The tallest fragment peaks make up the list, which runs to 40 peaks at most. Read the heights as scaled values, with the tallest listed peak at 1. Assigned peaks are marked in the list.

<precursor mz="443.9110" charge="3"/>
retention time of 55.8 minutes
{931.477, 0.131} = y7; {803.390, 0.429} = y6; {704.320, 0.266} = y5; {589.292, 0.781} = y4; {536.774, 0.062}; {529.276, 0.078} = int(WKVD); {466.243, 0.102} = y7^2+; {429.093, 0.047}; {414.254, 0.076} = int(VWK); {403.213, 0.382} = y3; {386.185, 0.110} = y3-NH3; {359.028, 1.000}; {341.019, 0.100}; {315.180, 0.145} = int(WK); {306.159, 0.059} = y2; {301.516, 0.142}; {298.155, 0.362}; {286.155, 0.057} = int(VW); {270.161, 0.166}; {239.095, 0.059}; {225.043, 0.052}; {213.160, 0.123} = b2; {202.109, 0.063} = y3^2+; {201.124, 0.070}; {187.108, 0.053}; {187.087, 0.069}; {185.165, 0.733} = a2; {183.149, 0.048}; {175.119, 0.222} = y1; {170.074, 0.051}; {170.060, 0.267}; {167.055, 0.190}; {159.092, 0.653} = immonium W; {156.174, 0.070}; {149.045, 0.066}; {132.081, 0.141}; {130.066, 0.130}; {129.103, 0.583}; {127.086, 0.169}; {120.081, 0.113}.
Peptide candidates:
#1 LVWKVDWPMR 99%
Error: +3.6 ppm
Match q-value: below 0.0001
Measured neutral mass: 1328.711 Da
Order not shown by the fragments: L1-V2

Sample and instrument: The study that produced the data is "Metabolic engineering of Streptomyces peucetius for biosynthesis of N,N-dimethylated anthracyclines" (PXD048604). Organism of origin: Streptomyces peucetius subsp. caesius. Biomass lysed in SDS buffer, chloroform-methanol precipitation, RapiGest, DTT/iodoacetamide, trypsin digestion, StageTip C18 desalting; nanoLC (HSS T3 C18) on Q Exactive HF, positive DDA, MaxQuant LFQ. enzyme=trypsin. Measured on Q Exactive HF (HCD).